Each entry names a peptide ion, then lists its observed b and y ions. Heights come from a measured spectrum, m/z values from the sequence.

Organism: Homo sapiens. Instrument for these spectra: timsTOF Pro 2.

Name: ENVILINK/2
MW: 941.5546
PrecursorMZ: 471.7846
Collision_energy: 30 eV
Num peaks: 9
244.093 208 b2
261.156 741 y2
343.161 554 b3
374.240 754 y3
456.245 296 b4
487.324 741 y4
600.408 999 y5
699.476 637 y6
813.519 379 y7

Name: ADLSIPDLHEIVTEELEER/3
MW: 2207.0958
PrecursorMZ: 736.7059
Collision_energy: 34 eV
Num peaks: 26
300.155 82 b3
304.162 110 y2
387.187 91 b4
433.204 132 y3
453.214 85 y7(2+)
500.271 202 b5
546.288 94 y4
652.348 94 b12(2+)
675.331 109 y5
692.341 178 y11(2+)
702.872 114 b13(2+)
748.883 183 y12(2+)
804.373 106 y6
806.397 70 y13(2+)
854.923 999 y14(2+)
905.421 172 y7
911.465 309 y15(2+)
954.981 156 y16(2+)
1004.490 177 y8
1011.523 128 y17(2+)
1017.499 58 b18(2+)
1069.037 92 y18(2+)
1091.537 40 b10
1117.573 97 y9
1246.616 79 y10
1303.689 94 b12

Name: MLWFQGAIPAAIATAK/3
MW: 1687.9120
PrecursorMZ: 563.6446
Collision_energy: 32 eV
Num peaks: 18
218.150 218 y2
319.198 240 y3
371.727 505 y8(2+)
390.235 496 y4
431.211 172 b3
503.319 196 y5
574.356 472 y6
578.280 167 b4
645.393 416 y7
706.338 189 b5
742.446 999 y8
763.360 194 b6
834.397 150 b7
926.567 150 y10
947.481 167 b8
983.588 92 y11
1111.647 102 y12
1258.715 97 y13

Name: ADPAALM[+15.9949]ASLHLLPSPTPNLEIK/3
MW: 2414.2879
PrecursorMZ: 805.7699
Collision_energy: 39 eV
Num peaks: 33
284.124 788 b3
355.161 372 b4
389.239 328 y3
426.198 805 b5
456.263 533 y8(2+)
502.324 405 y4
539.282 244 b6
547.769 605 b11(2+)
548.306 999 y10(2+)
604.311 400 b12(2+)
604.848 544 y11(2+)
660.853 527 b13(2+)
686.318 361 b7
713.419 344 y6
729.919 633 y13(2+)
757.355 300 b8
814.467 183 y7
829.977 455 y15(2+)
865.496 466 y16(2+)
911.520 322 y8
939.014 599 y17(2+)
957.471 400 b10
995.556 672 y18(2+)
998.552 611 y9
1031.074 544 y19(2+)
1066.593 427 y20(2+)
1094.530 727 b11
1095.604 849 y10
1115.119 394 y21(2+)
1207.614 294 b12
1208.688 544 y11
1320.698 294 b13
1458.832 389 y13

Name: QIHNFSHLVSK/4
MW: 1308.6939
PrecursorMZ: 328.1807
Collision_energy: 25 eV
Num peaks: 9
234.145 366 y2
247.130 154 b4(2+)
333.213 910 y3
379.209 999 b3
409.232 910 y7(2+)
446.297 544 y4
583.356 747 y5
670.388 577 y6
931.500 398 y8

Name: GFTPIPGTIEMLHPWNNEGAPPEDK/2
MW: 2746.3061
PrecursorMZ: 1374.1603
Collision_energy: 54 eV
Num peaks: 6
403.198 484 b4
585.288 999 y5
884.488 725 b9
1070.475 747 y10
1257.655 368 b12
1490.666 442 y13

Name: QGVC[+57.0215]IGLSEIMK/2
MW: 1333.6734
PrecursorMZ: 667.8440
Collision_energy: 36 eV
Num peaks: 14
278.153 297 y2
285.156 276 b3
520.280 273 y4
558.270 72 b5
607.312 211 y5
615.292 245 b6
720.396 95 y6
728.376 334 b7
777.417 999 y7
890.502 310 y8
944.451 174 b9
1050.532 249 y9
1149.601 89 y10
1188.575 160 b11

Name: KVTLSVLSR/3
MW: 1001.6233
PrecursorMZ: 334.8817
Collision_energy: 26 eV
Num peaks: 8
262.151 617 y2
329.218 602 b3
375.235 411 y3
442.302 999 b4
474.303 426 y4
529.334 698 b5
561.336 918 y5
628.403 536 b6

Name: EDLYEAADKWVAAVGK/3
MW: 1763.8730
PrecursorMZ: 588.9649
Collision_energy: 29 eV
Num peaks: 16
245.077 467 b2
358.161 331 b3
374.240 266 y4
445.277 544 y5
522.795 118 y10(2+)
544.345 591 y6
558.314 668 y11(2+)
622.835 550 y12(2+)
650.267 390 b5
704.367 556 y13(2+)
730.425 550 y7
760.909 999 y14(2+)
818.422 349 y15(2+)
858.520 331 y8
1044.584 367 y10
1221.542 426 b10

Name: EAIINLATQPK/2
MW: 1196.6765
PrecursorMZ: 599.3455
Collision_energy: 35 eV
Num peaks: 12
244.166 289 y2
314.171 422 b3
372.224 254 y3
473.272 270 y4
541.298 235 b5
544.309 612 y5
654.382 247 b6
657.393 205 y6
725.419 34 b7
771.436 471 y7
884.520 999 y8
997.604 300 y9

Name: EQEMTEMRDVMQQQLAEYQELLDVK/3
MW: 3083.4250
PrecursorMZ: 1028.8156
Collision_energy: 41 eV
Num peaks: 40
361.208 838 y3
387.151 500 b3
474.292 602 y4
587.376 661 y5
604.314 595 y10(2+)
619.239 455 b5
625.263 602 b10(2+)
660.856 617 y11(2+)
690.783 551 b11(2+)
716.419 397 y6
748.282 514 b6
754.813 903 b12(2+)
788.914 529 y13(2+)
818.842 764 b13(2+)
844.477 654 y7
879.322 529 b7
882.871 962 b14(2+)
918.464 448 y15(2+)
939.413 999 b15(2+)
974.932 624 b16(2+)
1007.541 742 y8
1035.423 646 b8
1039.453 779 b17(2+)
1103.562 727 y18(2+)
1120.985 500 b18(2+)
1136.583 595 y9
1150.450 404 b9
1169.083 375 y19(2+)
1207.620 867 y10
1233.604 691 y20(2+)
1249.519 485 b10
1249.535 419 b20(2+)
1284.128 272 y21(2+)
1306.077 492 b21(2+)
1320.705 198 y11
1362.619 786 b22(2+)
1380.559 441 b11
1414.169 389 y23(2+)
1420.133 749 b23(2+)
1448.763 309 y12

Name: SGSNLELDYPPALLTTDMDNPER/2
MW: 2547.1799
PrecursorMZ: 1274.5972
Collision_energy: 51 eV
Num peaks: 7
459.220 741 b5
588.262 913 b6
816.373 999 b8
876.352 430 y7
979.437 870 b9
1078.447 376 y9
1571.795 408 b15